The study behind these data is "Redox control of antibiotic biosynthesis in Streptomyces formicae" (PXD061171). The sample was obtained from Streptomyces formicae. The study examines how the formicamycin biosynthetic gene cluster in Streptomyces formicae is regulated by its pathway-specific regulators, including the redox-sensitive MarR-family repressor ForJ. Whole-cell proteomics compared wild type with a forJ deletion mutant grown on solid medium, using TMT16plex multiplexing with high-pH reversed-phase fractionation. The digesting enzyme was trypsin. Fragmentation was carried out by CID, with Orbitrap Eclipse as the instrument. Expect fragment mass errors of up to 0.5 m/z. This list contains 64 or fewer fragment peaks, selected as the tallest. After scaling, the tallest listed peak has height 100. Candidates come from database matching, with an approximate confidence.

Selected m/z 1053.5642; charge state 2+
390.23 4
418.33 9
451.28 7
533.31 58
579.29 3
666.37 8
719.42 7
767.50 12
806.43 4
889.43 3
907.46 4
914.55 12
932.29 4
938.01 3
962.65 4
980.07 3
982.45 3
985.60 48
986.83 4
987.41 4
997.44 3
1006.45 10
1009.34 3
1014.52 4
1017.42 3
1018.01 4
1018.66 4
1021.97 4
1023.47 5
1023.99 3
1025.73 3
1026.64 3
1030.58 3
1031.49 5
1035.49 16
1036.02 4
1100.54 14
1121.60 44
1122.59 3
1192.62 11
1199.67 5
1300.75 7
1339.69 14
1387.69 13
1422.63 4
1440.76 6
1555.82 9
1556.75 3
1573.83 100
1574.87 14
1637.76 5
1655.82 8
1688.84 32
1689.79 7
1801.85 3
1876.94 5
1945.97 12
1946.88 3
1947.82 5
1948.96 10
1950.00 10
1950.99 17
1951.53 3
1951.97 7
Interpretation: (tmtpro)-LN(deam)GESTVDAFTSQK(tmtpro), very strong, 99%
Molecular formula: C79[13C]14H150N18[15N]4O32
Taxon: Streptomyces formicae
Annotation:
390.23	a1
418.33	b1
451.28	y1
533.31	b2
579.29	y2
666.37	y3
719.42	b4
767.50	y4
806.43	b5
889.43	b6-H2O
907.46	b6
914.55	y5
985.60	y6
1006.45	b7
1100.54	y7
1121.60	b8
1122.59	b8 isotope
1192.62	b9
1199.67	y8
1300.75	y9
1339.69	b10
1387.69	y10
1422.63	b11-H2O
1440.76	b11
1555.82	y12-H2O
1573.83	y12
1574.87	y12 isotope
1637.76	b13-H2O
1655.82	b13
1688.84	y13
1689.79	y13 isotope